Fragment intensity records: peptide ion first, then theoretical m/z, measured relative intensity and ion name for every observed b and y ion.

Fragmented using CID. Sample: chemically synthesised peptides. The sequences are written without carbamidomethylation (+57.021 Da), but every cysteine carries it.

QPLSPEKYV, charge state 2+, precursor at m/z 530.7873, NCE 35
226.119	6	b2
269.647	1	y4++
281.150	17	y2
318.174	2	y5++
339.203	11	b3
361.690	1	y6++
390.716	10	b7++
409.245	12	y3
418.232	3	y7++
426.235	36	b4
466.758	100	y8++
472.248	37	b8++
523.287	4	b5
538.287	2	y4
635.340	77	y5
652.330	12	b6
722.372	43	y6
780.425	32	b7
835.456	4	y7
932.509	2	y8
943.488	35	b8

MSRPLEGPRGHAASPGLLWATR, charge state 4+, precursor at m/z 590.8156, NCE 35
175.119	1	y1
267.145	3	y4++
276.167	4	y2
323.687	7	y5++
347.204	20	y3
380.229	2	y6++
406.877	4	b11+++
427.235	1	y12+++
430.556	10	b12+++
446.242	3	y13+++
454.235	19	b13+++
457.266	52	y8++
472.234	1	b4
483.246	29	b14+++
498.276	5	y14+++
500.782	31	y9++
512.771	3	b9++
515.597	7	b15+++
530.627	2	y15+++
533.283	74	y4
534.604	49	b16+++
536.301	3	y10++
541.282	4	b10++
549.634	12	y16+++
571.819	14	y11++
572.298	87	b17+++
585.318	3	b5
609.812	76	b11++
630.343	2	y18+++
640.349	4	y12++
645.330	7	b12++
646.367	33	y5
662.694	7	y19+++
668.860	1	y13++
672.020	29	b19+++
680.849	51	b13++
695.699	17	b20+++
714.360	12	b6
724.365	100	b14++
729.381	6	b21+++
743.738	5	y21+++
746.910	2	y14++
759.451	8	y6
771.382	4	b7
772.891	4	b15++
795.437	2	y15++
801.402	18	b16++
816.473	12	y7
823.947	1	y16++
857.944	40	b17++
868.435	1	b8
913.525	13	y8
914.486	28	b18++
1000.557	4	y9

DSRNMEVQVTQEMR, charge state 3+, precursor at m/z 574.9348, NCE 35
175.119	4	y1
282.134	2	y4++
306.159	10	y2
332.658	8	y5++
359.167	3	b3
367.150	7	b6++
382.192	8	y6++
416.685	24	b7++
435.202	14	y3
446.221	19	y7++
473.210	3	b4
480.714	51	b8++
495.755	12	y8++
530.248	100	b9++
560.277	6	y9++
563.261	49	y4
580.772	3	b10++
604.251	3	b5
644.801	8	b11++
664.308	74	y5
709.322	9	b12++
733.293	16	b6
760.869	1	y12++
763.377	33	y6
774.843	7	b13++
832.362	17	b7
891.435	12	y7
960.420	13	b8
990.504	2	y8
1059.489	7	b9

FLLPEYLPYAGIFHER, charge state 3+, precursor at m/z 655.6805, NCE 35
261.160	15	b2
374.244	10	b3
601.819	1	y10++
683.351	1	y11++
747.872	1	y12++
796.399	100	y13++
852.941	28	y14++

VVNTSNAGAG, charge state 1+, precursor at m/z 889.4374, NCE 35
313.187	4	b3
389.178	3	y5
476.210	4	y6
501.267	5	b5
577.258	10	y7
615.310	8	b6
686.347	51	b7
691.301	15	y8
743.368	21	b8
790.369	1	y9
814.405	100	b9

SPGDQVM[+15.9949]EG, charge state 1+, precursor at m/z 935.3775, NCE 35
352.117	16	y3
357.140	10	b4
451.186	9	y4
485.199	30	b5
579.244	18	y5
584.267	86	b6
694.271	7	y6
731.303	39	b7
751.293	23	y7
848.345	22	y8
860.345	100	b8

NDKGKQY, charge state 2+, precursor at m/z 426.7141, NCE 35
182.081	47	y1
230.077	28	b2
248.132	3	y4++
272.148	4	b5++
310.140	32	y2
312.179	60	y5++
336.177	61	b6++
358.172	21	b3
369.693	29	y6++
415.194	42	b4
438.235	7	y3
495.256	76	y4
543.289	100	b5
623.351	60	y5
671.347	24	b6
738.378	12	y6

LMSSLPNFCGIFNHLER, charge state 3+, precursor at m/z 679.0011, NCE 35
245.132	4	b2
532.280	7	b5
668.347	1	y5
752.362	78	y12++
808.904	6	y13++
809.879	1	b14++
852.420	9	y14++
895.936	100	y15++
961.456	4	y16++

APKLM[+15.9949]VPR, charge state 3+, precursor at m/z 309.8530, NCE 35
169.097	1	b2
272.172	7	y2
279.159	3	b5++
328.694	3	b6++
371.240	2	y3
380.231	12	y6++
428.757	100	y7++

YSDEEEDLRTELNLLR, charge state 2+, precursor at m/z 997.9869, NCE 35
401.287	2	y3
507.806	2	y8++
515.330	3	y4
564.348	100	y9++
569.238	3	b9++
621.862	11	y10++
624.215	1	b5
628.414	24	y5
686.383	14	y11++
750.904	22	y12++
753.257	2	b6
757.457	7	y6
797.847	3	b13++
815.426	84	y13++
858.504	26	y7
868.284	8	b7
872.939	15	y14++
916.455	3	y15++
981.368	1	b8
1127.690	18	y9
1137.469	7	b9
1238.517	1	b10
1242.716	1	y10
1367.560	14	b11
1480.644	3	b12
1594.687	4	b13
1707.771	3	b14
1820.855	11	b15